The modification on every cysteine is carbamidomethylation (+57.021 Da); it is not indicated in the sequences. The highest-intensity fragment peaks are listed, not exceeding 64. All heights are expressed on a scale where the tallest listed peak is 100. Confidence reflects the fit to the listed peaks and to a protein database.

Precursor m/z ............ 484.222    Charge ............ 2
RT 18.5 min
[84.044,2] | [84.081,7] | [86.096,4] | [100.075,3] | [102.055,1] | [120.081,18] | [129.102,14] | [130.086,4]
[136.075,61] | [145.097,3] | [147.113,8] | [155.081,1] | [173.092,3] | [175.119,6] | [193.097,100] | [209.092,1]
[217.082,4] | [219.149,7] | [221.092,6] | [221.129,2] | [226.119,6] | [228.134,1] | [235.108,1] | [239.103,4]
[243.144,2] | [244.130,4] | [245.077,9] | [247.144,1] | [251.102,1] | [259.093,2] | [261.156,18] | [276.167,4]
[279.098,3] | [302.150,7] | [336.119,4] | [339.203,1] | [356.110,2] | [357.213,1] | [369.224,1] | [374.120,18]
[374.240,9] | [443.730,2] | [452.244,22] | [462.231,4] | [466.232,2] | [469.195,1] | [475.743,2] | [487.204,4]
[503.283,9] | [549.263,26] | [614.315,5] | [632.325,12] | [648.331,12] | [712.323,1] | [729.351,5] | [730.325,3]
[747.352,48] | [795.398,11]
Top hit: GYDEELNK - very strong
PTMs: none
Elemental formula: C41H62N10O17
Calculated mass: 966.4294 Da
Intensity explained: 70%
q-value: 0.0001
Organism: Pisum sativum
Order not shown by the fragments: G1-Y2
Explained peaks:
  84.044 imm. E-H2O
  84.081 imm. K-NH3
  86.096 imm. L/I
  102.055 imm. E
  129.102 y1-H2O
  130.086 y1-NH3
  136.075 imm. Y
  147.113 y1
  193.097 a2
  217.082 internal DE-CO
  221.092 b2
  228.134 internal LN
  243.144 y2-H2O
  244.130 y2-NH3
  245.077 internal DE
  251.102 internal YD-CO
  259.093 internal EE
  261.156 y2
  279.098 internal YD
  336.119 b3
  356.110 internal DEE-H2O
  357.213 y3-NH3
  374.120 internal DEE
  374.240 y3
  487.204 internal DEEL
  503.283 y4
  614.315 y5-H2O
  632.325 y5
  730.325 y6-NH3
  747.352 y6

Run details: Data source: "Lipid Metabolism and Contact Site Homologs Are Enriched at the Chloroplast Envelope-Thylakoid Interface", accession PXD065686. The origin of the sample is Lathyrus oleraceus. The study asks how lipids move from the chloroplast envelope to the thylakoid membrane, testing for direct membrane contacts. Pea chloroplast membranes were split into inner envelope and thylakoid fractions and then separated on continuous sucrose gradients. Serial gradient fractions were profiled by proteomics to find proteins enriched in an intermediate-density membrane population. Recorded for this sample: material: chloroplast membrane fraction; extract: sucrose gradient membrane fraction, in-gel tryptic digest. Protein cleavage by trypsin. Instrument | Orbitrap Eclipse.